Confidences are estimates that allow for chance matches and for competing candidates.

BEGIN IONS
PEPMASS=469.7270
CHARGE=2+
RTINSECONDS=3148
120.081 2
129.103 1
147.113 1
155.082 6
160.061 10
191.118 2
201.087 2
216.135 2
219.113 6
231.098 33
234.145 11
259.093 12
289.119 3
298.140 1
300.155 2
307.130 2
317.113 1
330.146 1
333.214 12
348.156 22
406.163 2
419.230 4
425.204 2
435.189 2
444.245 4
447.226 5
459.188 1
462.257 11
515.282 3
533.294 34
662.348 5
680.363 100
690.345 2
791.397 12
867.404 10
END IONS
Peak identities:
147.113,y1+ +K
234.145,y2+ +S
462.257,y4+ +DI
533.294,y5+ +A
680.363,y6+ +F
259.093,b2+ +EE
406.163,b3+ +F
129.103,y1-H2O+
216.135,y2-H2O+
444.245,y4-H2O+
515.282,y5-H2O+
662.348,y6-H2O+
791.397,y7-H2O+
459.188,b4-H2O+
231.098,a2+
191.118,FA-CO internal
219.113,FA internal
300.155,ADI internal
330.146,EFA-H2O internal
348.156,EFA internal
447.226,FADI internal
120.081,immonium F
Assignment: EEFADISK [very high]
Mods: none
Elemental formula: C41H63N9O16
Error: +0.2 ppm
Explained intensity: 83%
Bonds covered: 5 of 7

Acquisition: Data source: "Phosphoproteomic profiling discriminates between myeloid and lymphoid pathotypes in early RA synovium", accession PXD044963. The sample was sourced from Homo sapiens. Recorded for this sample: material: synovial tissue biopsy; clinical group: rheumatoid arthritis, lymphoid pathotype; treatment: none (treatment-naive); extract: total proteome. The protease used was trypsin. MS instrument: Q Exactive.